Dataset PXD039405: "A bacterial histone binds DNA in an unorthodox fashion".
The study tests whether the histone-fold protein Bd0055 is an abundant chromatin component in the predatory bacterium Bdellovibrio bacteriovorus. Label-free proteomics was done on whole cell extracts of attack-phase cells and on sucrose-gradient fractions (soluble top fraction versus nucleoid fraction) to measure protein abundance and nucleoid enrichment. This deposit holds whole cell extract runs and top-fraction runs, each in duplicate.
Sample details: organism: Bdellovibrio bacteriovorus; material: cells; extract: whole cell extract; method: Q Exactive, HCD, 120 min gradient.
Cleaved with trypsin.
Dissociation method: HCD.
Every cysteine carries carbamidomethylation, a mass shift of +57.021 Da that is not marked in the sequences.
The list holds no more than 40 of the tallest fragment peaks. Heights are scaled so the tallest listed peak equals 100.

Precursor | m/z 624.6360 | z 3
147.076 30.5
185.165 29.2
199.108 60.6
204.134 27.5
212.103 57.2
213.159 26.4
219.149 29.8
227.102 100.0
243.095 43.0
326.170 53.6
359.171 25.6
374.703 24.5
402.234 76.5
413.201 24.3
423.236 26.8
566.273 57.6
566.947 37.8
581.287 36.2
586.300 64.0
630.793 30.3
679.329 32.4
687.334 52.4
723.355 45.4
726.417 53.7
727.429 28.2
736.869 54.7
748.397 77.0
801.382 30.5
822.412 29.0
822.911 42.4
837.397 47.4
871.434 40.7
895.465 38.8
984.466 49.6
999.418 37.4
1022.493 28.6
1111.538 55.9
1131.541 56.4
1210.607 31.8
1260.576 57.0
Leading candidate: no confident match
Precursor neutral mass: 1870.886 Da